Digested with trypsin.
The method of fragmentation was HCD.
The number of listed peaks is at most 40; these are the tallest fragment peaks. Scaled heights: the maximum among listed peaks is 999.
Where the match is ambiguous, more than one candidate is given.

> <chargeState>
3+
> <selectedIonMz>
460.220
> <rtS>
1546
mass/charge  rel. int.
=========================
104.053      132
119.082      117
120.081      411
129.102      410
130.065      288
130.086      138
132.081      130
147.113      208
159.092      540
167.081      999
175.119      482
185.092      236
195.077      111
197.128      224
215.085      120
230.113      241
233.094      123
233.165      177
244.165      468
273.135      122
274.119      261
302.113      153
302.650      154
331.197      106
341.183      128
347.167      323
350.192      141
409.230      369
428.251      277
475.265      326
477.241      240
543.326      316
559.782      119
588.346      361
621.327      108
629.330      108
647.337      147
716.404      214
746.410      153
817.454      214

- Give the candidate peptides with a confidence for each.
  EMDWTQIKGDR
ID confidence: very strong

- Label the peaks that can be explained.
  y1+ (175.12), y3+ (347.17), y4+ (475.27), y5+ (588.35), y6+ (716.40), y7+ (817.45), y7++ (409.23), y9++ (559.78), y6-NH3++ (350.19), a2+ (233.09), M immonium (104.05), W immonium (159.09)

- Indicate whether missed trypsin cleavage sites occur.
  1, namely after K8.